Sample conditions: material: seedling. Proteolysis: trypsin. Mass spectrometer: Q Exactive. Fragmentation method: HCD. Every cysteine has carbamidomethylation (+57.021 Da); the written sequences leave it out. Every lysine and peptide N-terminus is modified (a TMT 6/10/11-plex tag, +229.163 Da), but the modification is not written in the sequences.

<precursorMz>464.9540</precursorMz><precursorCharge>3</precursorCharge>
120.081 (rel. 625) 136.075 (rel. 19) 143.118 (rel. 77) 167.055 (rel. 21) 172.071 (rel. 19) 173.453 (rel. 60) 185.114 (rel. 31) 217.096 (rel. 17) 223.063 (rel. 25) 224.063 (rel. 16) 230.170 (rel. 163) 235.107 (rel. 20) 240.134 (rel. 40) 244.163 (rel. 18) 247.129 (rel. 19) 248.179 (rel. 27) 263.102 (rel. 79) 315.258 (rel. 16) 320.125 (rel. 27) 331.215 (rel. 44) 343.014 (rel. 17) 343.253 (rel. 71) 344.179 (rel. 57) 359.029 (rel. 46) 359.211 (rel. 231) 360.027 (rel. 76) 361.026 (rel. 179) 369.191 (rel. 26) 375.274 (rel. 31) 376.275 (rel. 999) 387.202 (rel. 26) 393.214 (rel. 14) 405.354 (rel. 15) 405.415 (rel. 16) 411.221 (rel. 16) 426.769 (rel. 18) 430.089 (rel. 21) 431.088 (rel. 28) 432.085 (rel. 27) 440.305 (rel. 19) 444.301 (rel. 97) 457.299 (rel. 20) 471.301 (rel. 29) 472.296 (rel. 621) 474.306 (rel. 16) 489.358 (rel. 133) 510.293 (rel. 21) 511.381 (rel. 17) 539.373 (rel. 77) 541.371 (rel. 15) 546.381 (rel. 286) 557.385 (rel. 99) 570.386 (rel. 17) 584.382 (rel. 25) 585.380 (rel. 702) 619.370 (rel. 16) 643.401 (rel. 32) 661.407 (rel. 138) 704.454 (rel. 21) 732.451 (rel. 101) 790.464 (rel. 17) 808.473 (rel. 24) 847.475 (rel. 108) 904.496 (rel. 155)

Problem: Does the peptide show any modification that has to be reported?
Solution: No, there is none to report.

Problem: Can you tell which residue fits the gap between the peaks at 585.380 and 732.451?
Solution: That is a gap of 147.071, so it matches phenylalanine (F) (residue mass 147.068).

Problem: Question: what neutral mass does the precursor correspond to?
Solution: Taking the proton mass 1.00728 off the m/z and then multiplying by 3 gives 1391.840 Da.

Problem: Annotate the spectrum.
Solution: 376.28 y1, 489.36 y2, 546.38 y3, 661.41 y4, 808.47 y5, 359.21 b1, 472.30 b2, 585.38 b3, 732.45 b4, 847.48 b5, 904.50 b6, 643.40 y4-H2O, 790.46 y5-H2O, 331.22 a1, 444.30 a2, 557.39 a3, 704.45 a4, 235.11 int(FD-CO), 263.10 int(FD), 320.13 int(FDG), 120.08 imm. F, 230.17 intact tag

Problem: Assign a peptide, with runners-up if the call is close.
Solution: ELLFDGIK
Confidence in the match: near certain, 99%
Alternative assignments: none in contention